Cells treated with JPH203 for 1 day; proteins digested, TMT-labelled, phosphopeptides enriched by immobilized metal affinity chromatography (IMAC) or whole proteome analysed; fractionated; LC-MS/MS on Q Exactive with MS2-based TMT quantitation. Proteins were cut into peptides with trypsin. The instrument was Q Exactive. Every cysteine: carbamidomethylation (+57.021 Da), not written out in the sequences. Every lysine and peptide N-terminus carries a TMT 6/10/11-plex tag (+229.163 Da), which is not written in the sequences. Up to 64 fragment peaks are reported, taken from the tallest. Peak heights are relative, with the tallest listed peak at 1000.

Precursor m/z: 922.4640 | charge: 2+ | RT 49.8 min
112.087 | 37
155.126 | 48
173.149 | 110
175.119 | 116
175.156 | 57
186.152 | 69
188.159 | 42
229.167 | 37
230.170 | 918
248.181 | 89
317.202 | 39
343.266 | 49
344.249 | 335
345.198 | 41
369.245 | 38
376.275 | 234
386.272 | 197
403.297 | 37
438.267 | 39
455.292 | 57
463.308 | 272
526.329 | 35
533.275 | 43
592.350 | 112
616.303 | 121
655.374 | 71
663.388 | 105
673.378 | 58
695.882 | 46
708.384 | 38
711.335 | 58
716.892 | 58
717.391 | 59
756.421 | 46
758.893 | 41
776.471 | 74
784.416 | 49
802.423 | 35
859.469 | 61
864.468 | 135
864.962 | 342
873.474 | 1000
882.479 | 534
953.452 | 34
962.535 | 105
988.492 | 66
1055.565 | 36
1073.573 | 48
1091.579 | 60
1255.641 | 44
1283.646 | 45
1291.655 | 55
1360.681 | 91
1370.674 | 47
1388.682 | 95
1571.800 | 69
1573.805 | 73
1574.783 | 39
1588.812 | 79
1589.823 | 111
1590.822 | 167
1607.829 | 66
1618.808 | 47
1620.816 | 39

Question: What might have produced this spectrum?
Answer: RS[+79.9663]AEEGELAESK
P(correct): 0.99

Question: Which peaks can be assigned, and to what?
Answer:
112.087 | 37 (immonium R-NH3)
155.126 | 48 (?)
173.149 | 110 (?)
175.119 | 116 (?)
175.156 | 57 (?)
186.152 | 69 (?)
188.159 | 42 (?)
229.167 | 37 (?)
230.170 | 918 (whole tag)
248.181 | 89 (?)
317.202 | 39 (?)
343.266 | 49 (?)
344.249 | 335 (?)
345.198 | 41 (?)
369.245 | 38 (?)
376.275 | 234 (y1)
386.272 | 197 (b1)
403.297 | 37 (?)
438.267 | 39 (?)
455.292 | 57 (b2-H3PO4)
463.308 | 272 (y2)
526.329 | 35 (b3-H3PO4)
533.275 | 43 (?)
592.350 | 112 (y3)
616.303 | 121 (?)
655.374 | 71 (b4-H3PO4)
663.388 | 105 (y4)
673.378 | 58 (?)
695.882 | 46 (?)
708.384 | 38 (?)
711.335 | 58 (?)
716.892 | 58 (?)
717.391 | 59 (?)
756.421 | 46 (?)
758.893 | 41 (?)
776.471 | 74 (y5)
784.416 | 49 (b5-H3PO4)
802.423 | 35 (?)
859.469 | 61 (?)
864.468 | 135 (?)
864.962 | 342 (?)
873.474 | 1000 (p-H3PO4++)
882.479 | 534 (?)
953.452 | 34 (?)
962.535 | 105 (y7)
988.492 | 66 (?)
1055.565 | 36 (?)
1073.573 | 48 (y8-H2O)
1091.579 | 60 (y8)
1255.641 | 44 (?)
1283.646 | 45 (b10-H3PO4)
1291.655 | 55 (y10)
1360.681 | 91 (y11-H3PO4)
1370.674 | 47 (b11-H3PO4)
1388.682 | 95 (?)
1571.800 | 69 (?)
1573.805 | 73 (?)
1574.783 | 39 (?)
1588.812 | 79 (?)
1589.823 | 111 (?)
1590.822 | 167 (?)
1607.829 | 66 (?)
1618.808 | 47 (?)
1620.816 | 39 (?)

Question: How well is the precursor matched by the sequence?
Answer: We calculate m/z 922.4638, so the error is +0.2 ppm.

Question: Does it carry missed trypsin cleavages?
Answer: Cleavage was missed after R1, for a total of 1.

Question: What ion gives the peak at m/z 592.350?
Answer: That peak, m/z 592.350, is y3: the last 3 residues (ESK), charge 1+.

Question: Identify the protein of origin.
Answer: 182 kDa tankyrase-1-binding protein (TNKS1BP1, Q9C0C2), residues 1665 to 1676.